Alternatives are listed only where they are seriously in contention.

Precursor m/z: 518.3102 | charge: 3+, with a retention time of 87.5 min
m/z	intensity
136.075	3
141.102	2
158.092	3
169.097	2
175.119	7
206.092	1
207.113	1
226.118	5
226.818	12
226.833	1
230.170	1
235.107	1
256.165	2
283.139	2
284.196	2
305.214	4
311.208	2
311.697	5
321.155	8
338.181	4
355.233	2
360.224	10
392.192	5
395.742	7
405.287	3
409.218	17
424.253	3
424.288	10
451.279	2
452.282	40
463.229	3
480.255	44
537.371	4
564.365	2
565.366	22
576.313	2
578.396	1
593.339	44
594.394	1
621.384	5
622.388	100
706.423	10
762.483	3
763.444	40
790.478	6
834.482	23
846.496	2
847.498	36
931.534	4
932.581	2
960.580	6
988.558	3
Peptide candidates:
1. [+304.2071]-FIGPAGLLAAYR: 99%
Elemental formula: C68[13C]7H118N16[15N]2O17
Precursor error: -0.7 ppm
Explained intensity: 89%
Precursor neutral mass: 1551.909 Da
Stretches of unproven order: none
Fragment ions: imm. Y (136.08), internal PA-CO (141.10), y1-NH3 (158.09), internal PA (169.10), y1 (175.12), internal AY-CO (207.11), internal GPA (226.12), internal AY (235.11), internal LAA (256.17), internal GPAG (283.14), internal GLL (284.20), whole tag (305.21), y2-NH3 (321.16), y2 (338.18), internal AGLL (355.23), y3-NH3 (392.19), y3 (409.22), a1 (424.29), b1 (452.28), y4-NH3 (463.23), y4 (480.26), a2 (537.37), b2 (565.37), y5-NH3 (576.31), y5 (593.34), a3 (594.39), b3 (622.39), y6 (706.42), a5 (762.48), y7 (763.44), b5 (790.48), y8 (834.48), b6 (847.50), y9 (931.53), a7 (932.58), b7 (960.58), y10 (988.56)

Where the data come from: Enzymatic digestion was performed using trypsin. Note that the instrument was Orbitrap Fusion Lumos.